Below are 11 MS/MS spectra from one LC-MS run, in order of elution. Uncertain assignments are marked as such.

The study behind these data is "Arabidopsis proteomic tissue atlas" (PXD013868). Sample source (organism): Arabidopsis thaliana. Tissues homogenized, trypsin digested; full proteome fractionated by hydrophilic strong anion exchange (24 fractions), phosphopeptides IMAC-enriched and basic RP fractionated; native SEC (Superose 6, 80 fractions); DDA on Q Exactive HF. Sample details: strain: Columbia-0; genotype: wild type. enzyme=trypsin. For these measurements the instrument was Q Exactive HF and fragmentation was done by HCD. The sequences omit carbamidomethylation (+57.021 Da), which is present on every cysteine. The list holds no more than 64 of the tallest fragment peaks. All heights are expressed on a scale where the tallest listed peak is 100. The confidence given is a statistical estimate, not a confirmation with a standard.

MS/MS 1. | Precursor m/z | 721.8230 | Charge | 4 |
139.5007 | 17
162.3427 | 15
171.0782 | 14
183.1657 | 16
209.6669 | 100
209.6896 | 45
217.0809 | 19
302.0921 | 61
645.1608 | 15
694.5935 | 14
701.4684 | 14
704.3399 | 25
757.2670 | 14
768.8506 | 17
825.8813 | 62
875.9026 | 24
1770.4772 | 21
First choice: TDSENSAEGNQVNESSGEKTEAGEERK selected as M+2 (55%)
Ion assignments: b2 217.08; y13^2 704.34; y14^2 768.85; y15^2 825.88

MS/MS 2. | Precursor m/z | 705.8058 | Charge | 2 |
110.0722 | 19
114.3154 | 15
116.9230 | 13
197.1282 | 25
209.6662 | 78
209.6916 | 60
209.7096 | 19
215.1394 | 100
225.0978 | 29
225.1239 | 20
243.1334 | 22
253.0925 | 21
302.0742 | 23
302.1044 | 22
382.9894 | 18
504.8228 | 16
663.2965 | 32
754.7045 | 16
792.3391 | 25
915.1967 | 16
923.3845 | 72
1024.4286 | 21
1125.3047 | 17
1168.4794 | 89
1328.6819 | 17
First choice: ELSGTMEN(deam)ESANK (50%); or ELSGTMENESAN(deam)K (35%)
Localization is not certain.
Ion assignments (first sequence): a2 215.14; b2-H2O 225.12; b2 243.13; y6 663.30; y7 792.34; y8 923.38; y9 1024.43; y11 1168.48

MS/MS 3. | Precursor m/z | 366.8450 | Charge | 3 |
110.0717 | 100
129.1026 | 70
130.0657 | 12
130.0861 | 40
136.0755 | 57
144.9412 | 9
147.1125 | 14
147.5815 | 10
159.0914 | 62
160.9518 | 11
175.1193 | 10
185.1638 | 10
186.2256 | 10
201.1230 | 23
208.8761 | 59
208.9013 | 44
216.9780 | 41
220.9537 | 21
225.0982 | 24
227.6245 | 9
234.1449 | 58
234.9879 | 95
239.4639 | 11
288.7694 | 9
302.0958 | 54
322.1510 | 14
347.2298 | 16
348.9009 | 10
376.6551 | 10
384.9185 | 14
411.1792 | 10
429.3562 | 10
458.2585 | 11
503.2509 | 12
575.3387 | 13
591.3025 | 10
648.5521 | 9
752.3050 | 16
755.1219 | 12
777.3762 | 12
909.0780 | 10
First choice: PSHWDEISK (99%)
Explained intensity: 42%
Backbone bonds with an ion: 5 of 8
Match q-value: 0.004
Specificity: one end was not made by the enzyme
Ion assignments: immonium H 110.07; y1-H2O 129.10; y1-NH3 130.09; y1 147.11; immonium W 159.09; y2 234.14; b3 322.15; y3 347.23; b6^2 376.66; SHW internal 411.18; y4-H2O 458.26; y5 591.30; b6 752.31; y6 777.38

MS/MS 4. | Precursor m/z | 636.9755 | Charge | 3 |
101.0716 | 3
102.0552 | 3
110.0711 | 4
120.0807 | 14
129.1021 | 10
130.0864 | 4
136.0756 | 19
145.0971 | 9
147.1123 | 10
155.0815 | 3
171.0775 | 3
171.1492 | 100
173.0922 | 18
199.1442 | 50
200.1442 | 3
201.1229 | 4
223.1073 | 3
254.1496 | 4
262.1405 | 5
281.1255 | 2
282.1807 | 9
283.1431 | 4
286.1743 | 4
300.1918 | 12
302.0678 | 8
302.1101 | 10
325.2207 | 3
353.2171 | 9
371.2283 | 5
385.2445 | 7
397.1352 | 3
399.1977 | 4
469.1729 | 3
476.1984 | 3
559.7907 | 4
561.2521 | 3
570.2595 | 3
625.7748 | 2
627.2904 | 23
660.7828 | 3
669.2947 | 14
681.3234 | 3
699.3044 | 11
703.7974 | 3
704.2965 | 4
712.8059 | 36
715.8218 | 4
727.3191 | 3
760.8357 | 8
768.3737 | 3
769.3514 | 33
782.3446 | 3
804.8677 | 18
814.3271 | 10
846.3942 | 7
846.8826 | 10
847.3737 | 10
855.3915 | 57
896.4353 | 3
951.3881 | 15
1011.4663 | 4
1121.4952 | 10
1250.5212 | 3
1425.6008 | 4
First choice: VVTALSSEGLHDEGNHDK selected as M+1 (99%)
Explained intensity: 79%
Backbone bonds with an ion: 14 of 17
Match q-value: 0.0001
Ion assignments: immonium E 102.06; immonium H 110.07; y1-H2O 129.10; y1-NH3 130.09; TA-CO internal 145.10; y1 147.11; TA-H2O internal 155.08; a2 171.15; TA internal 173.09; b2 199.14; VT internal 201.12; y2 262.14; b3-H2O 282.18; TAL internal 286.17; b3 300.19; b4-H2O 353.22; b4 371.23; VTAL internal 385.24; y3 399.20; y8^2 476.20; y10^2 561.25; y5 570.26; y11^2 625.77; y12-NH3^2 660.78; y12^2 669.29; y6 699.30; y13-H2O^2 703.80; y13-NH3^2 704.30; y13^2 712.81; y14-NH3^2 760.84; y14^2 769.35; y15^2 804.87; y7 814.33; y16-H2O^2 846.39; y16-NH3^2 846.88; y16^2 855.39; y8 951.39; y10 1121.50; y11 1250.52

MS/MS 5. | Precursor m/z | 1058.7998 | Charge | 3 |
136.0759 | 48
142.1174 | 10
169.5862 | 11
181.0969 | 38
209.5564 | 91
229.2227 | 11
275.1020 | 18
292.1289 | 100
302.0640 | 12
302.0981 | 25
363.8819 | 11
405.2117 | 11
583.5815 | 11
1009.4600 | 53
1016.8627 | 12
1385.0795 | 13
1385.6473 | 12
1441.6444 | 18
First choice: YQLGASSNSTDDAEDNTSTNNAPKDDVSAGK selected as M+2 (20%); or YQLGASSN(deam)STDDAEDNTSTNNAPKDDVSAGK selected as M+1 (10%); or YQLGASSNSTDDAEDN(deam)TSTNNAPKDDVSAGK selected as M+1 (10%); or YQLGASSNSTDDAEDNTSTNN(deam)APKDDVSAGK selected as M+1 (10%)
A deamidated peptide is hard to tell from a heavier isotope of the unmodified one.
Ion assignments (first sequence): immonium Y 136.08; b2-NH3 275.10; b2 292.13; DDA internal 302.10; b3 405.21; b10 1009.46; y14-H2O 1385.65

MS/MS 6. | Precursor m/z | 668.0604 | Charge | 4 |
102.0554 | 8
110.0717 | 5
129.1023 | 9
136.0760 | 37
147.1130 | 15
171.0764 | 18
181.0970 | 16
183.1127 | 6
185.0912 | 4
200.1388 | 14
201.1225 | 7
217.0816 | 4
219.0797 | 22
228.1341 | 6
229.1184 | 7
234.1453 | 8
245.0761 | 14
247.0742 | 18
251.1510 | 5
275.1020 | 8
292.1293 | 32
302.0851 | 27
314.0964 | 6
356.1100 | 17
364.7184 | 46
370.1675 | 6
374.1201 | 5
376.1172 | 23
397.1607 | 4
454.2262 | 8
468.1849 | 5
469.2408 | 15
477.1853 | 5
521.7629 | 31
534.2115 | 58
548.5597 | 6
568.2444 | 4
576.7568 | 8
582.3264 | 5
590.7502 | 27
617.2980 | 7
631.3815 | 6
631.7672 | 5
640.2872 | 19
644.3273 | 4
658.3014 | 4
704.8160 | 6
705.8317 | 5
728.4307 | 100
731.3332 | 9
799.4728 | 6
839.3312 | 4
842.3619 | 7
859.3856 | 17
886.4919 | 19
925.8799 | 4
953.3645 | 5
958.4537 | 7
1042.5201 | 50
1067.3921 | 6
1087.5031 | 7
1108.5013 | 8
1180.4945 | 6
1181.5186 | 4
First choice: SHDHTSSSNNIVEEDESAPSNAVIK selected as M+2 (99%)
Explained intensity: 53%
Backbone bonds with an ion: 13 of 24
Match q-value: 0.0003
Ion assignments: immonium E 102.06; immonium H 110.07; y1-H2O 129.10; y1 147.11; PS internal 185.09; NI-CO internal 200.14; VE-CO internal 201.12; ES internal 217.08; NI internal 228.13; VE internal 229.12; ED internal 245.08; EED-H2O internal 356.11; y7^2 364.72; EED internal 374.12; b9-H2O^2 468.18; PSNAV internal 469.24; b4 477.19; b10^2 534.21; PSNAVI internal 582.33; b11^2 590.75; y6 631.38; b12-NH3^2 631.77; b12^2 640.29; b13^2 704.82; y7 728.43; y8 799.47; b8 839.33; y9 886.49; b17-H2O^2 925.88; b9 953.36; y18^2 958.45; y21-NH3^2 1087.50; b11 1180.49

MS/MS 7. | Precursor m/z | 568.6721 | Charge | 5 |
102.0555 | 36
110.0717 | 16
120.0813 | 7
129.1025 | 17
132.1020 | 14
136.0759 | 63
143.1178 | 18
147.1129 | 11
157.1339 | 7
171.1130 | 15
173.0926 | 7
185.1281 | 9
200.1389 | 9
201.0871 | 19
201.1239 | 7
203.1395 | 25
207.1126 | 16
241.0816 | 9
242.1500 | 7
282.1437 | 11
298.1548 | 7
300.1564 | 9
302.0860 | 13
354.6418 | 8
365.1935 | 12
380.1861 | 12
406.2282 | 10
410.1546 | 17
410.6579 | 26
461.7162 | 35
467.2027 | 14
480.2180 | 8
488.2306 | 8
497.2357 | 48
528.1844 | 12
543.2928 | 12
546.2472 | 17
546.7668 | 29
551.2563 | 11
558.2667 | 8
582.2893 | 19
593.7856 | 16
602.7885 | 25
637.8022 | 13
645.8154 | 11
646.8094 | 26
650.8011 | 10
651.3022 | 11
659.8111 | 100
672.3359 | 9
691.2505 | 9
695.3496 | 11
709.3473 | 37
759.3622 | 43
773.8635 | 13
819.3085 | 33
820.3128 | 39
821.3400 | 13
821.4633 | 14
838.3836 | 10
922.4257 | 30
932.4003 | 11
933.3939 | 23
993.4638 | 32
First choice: NLHDALSGHTSANVEEAVAYSEHSATK selected as M+1 (99%)
Explained intensity: 70%
Backbone bonds with an ion: 16 of 26
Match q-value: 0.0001
Species: Arabidopsis thaliana
Ion assignments: immonium E 102.06; immonium H 110.07; y1-H2O 129.10; immonium Y 136.08; AV-CO internal 143.12; y1 147.11; AL-CO internal 157.13; AV internal 171.11; AT internal 173.09; AL internal 185.13; a2 200.14; EA internal 201.09; LS internal 201.12; AVA internal 242.15; DAL internal 300.16; b3 365.19; y7^2 380.19; y4 406.23; y8^2 461.72; b4 480.22; y9-H2O^2 488.23; y9^2 497.24; y5 543.29; y10^2 546.77; b5 551.26; b11-H2O^2 558.27; y11^2 582.29; b12-H2O^2 593.79; b12^2 602.79; y12-H2O^2 637.80; y12^2 646.81; b13-H2O^2 650.80; b13-NH3^2 651.30; b13^2 659.81; y6 672.34; b14^2 709.35; y7 759.36; b15^2 773.86; b16^2 838.38; y8 922.43; y9 993.46

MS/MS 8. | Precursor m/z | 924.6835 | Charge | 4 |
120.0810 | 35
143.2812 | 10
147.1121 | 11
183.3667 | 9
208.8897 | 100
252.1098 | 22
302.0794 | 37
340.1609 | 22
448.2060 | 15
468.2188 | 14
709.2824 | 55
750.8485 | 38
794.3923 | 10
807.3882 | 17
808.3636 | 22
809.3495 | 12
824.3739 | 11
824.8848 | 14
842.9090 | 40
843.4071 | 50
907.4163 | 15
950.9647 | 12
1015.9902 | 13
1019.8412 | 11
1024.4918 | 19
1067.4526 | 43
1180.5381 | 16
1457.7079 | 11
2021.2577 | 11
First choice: NHLEIDAHAGNVNDLAFSQPNQQLCVVTCGEDK selected as M+2 (80%)
Ion assignments: immonium F 120.08; y1 147.11; b2 252.11; QPN internal 340.16; y4 448.21; QPNQ internal 468.22; y6 709.28; b14^2 750.85; b15^2 807.39; y7 808.36; y14^2 824.37; b16^2 842.91; b16^2+i 843.41; y8 907.42; b18-H2O^2 950.96; y9 1067.45; y10 1180.54

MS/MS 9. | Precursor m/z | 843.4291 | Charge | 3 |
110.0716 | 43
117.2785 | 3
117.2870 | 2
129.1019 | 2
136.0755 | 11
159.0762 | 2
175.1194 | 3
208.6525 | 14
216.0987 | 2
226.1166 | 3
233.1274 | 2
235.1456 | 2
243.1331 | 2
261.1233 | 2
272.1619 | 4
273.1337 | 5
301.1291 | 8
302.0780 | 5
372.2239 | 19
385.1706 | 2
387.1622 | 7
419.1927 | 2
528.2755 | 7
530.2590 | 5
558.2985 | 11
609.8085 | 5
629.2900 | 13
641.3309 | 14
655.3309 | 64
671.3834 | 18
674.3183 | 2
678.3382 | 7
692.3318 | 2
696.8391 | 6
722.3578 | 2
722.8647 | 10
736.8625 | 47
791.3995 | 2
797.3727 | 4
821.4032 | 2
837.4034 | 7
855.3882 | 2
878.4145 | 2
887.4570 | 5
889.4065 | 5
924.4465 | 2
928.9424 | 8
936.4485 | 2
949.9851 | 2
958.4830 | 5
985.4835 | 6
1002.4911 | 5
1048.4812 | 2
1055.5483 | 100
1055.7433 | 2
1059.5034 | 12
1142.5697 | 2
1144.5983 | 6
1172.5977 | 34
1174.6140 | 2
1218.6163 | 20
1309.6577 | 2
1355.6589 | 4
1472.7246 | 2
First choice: RDDLEPYIGLHYPATDIPQASR selected as M+1 (99%)
Explained intensity: 80%
Backbone bonds with an ion: 13 of 21
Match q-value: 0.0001
Ion assignments: immonium H 110.07; immonium Y 136.08; AS internal 159.08; y1 175.12; PQ internal 226.12; PY-CO internal 233.13; LE internal 243.13; PY internal 261.12; HY-CO internal 273.13; HY internal 301.13; PATD internal 385.17; b3 387.16; y10^2 528.28; b9^2 530.26; y5 558.30; y11^2 609.81; b5 629.29; b11^2 655.33; y6 671.38; y12^2 678.34; b12^2 736.86; y8 887.46; b7 889.41; b16^2 928.94; y17^2 949.99; y9 958.48; b17^2 985.48; b8 1002.49; y10 1055.55; b9 1059.50; a10 1144.60; b10 1172.60; y11 1218.62; b11 1309.66; y12 1355.66; b12 1472.72

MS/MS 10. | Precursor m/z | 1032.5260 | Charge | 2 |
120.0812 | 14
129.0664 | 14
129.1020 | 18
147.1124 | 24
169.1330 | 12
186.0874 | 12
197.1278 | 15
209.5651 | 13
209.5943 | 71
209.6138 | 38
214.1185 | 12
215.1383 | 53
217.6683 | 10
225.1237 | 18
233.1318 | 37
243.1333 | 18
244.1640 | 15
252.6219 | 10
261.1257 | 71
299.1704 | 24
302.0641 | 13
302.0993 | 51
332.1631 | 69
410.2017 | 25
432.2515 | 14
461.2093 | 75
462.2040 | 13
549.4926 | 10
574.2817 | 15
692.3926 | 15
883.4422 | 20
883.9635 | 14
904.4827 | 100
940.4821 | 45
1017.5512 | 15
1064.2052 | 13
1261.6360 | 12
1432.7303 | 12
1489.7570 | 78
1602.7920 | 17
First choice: M(ox)LAEIGTAENIPDFIEGVK selected as M+1 (99%)
Explained intensity: 59%
Backbone bonds with an ion: 10 of 18
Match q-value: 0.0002
Ion assignments: immonium F 120.08; y1-H2O 129.10; y1 147.11; b2-CH4SO 197.13; EI-CO internal 215.14; EI-H2O internal 225.12; a2 233.13; EI internal 243.13; b2 261.13; b3 332.16; y4 432.25; b4 461.21; b5 574.28; y6 692.39; y8 904.48; y9 1017.55; y13 1432.73; y14 1489.76

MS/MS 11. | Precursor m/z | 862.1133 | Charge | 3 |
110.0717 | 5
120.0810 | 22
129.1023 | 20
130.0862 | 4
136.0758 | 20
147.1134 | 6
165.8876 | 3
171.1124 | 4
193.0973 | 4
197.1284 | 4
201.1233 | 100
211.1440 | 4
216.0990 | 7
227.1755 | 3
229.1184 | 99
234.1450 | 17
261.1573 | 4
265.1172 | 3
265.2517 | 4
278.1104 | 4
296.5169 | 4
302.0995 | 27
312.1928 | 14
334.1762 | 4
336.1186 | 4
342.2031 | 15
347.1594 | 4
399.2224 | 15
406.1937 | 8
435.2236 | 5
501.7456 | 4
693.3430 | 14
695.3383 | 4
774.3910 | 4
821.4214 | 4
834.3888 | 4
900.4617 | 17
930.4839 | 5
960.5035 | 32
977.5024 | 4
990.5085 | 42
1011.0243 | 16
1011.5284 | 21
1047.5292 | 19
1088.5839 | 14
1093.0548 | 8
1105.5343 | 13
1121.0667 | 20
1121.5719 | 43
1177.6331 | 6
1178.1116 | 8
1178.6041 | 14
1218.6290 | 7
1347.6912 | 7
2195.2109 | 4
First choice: DLLGYTPLYAEKLDPSLSSIGDSK selected as M+2 (99%)
Explained intensity: 72%
Backbone bonds with an ion: 12 of 23
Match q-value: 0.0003
Ion assignments: y1-H2O 129.10; y1-NH3 130.09; immonium Y 136.08; y1 147.11; LG internal 171.11; a2 201.12; PL internal 211.14; LL internal 227.18; b2 229.12; y2 234.15; YT internal 265.12; TPL internal 312.19; LGY internal 334.18; b3 342.20; b4 399.22; y4 406.19; LGYT internal 435.22; y7 693.34; y18^2 960.50; y10 990.51; y19^2 1011.02; y19^2+i 1011.53; y11 1105.53; y21^2 1121.07; y21^2+i 1121.57; y12 1218.63; b12-NH3 1347.69